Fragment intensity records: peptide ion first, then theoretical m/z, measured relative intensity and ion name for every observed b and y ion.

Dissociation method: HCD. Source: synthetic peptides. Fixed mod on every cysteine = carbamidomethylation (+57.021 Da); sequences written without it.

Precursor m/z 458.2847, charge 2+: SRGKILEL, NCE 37
[132.102,47] (y1)
[244.140,28] (b2)
[261.145,9] (y2)
[271.674,25] (b5^2)
[301.162,14] (b3)
[328.216,16] (b6^2)
[392.737,6] (b7^2)
[429.257,100] (b4)
[542.341,80] (b5)
[655.425,30] (b6)
[784.468,16] (b7)

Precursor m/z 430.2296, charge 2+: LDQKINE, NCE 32
[148.060,34] (y1)
[229.118,50] (b2)
[262.103,29] (y2)
[357.177,11] (b3)
[375.187,6] (y3)
[485.272,100] (b4)
[503.282,42] (y4)
[598.356,15] (b5)
[631.341,54] (y5)
[712.399,5] (b6)
[746.368,87] (y6)

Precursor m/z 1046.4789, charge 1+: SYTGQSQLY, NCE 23
[182.081,2] (y1)
[251.103,2] (b2)
[295.165,3] (y2)
[352.150,3] (b3)
[409.172,2] (b4)
[423.224,6] (y3)
[510.256,9] (y4)
[537.230,19] (b5)
[624.262,18] (b6)
[638.314,5] (y5)
[695.336,12] (y6)
[752.321,38] (b7)
[796.384,31] (y7)
[865.405,100] (b8)

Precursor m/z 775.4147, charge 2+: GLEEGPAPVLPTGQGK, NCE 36
[147.113,1] (y1)
[171.113,18] (b2)
[204.134,6] (y2)
[300.155,7] (b3)
[332.193,3] (y3)
[389.214,12] (y4)
[429.198,2] (b4)
[448.764,8] (y9^2)
[490.262,6] (y5)
[587.315,100] (y6)
[654.309,2] (b7)
[700.399,28] (y7)
[799.467,3] (y8)
[896.520,38] (y9)
[967.557,4] (y10)
[1064.610,10] (y11)
[1121.631,8] (y12)
[1250.674,1] (y13)